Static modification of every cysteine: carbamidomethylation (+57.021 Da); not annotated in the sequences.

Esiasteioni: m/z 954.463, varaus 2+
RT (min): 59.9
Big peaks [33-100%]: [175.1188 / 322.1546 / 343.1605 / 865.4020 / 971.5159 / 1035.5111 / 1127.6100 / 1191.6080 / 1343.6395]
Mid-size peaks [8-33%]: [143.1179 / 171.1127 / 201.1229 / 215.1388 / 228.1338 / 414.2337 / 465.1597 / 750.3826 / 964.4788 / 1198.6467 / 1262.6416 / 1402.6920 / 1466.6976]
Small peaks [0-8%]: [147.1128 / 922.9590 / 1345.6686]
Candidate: VAGDVGM(ox)AGVAVDSILDM(ox)R
How sure: 99%
Modifications: oxidation on M7 and oxidation on M18; Chemical formula: C78H134N22O29S2; Bonds covered: 12 of 18; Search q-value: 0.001; Precursor neutral mass: 1906.911 Da; Residues whose order the peaks leave open: V1-A2, G6-M7, G9-V10, S14-D17
Labelled peaks: {"143.1179": "a2", "171.1127": "b2", "175.1188": "y1", "201.1229": "int. SI", "228.1338": "b3", "322.1546": "y2", "343.1605": "b4", "750.3826": "y6", "865.4020": "y7", "964.4788": "y8", "971.5159": "y9-CH4SO", "1035.5111": "y9", "1127.6100": "y11-CH4SO", "1191.6080": "y11", "1198.6467": "y12-CH4SO", "1262.6416": "y12", "1402.6920": "y14-CH4SO", "1466.6976": "y14"}

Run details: Recorded for this sample: organism: Homo sapiens; material: dental calculus (ancient). The digesting enzyme was trypsin. Spectra were acquired on Q Exactive HF.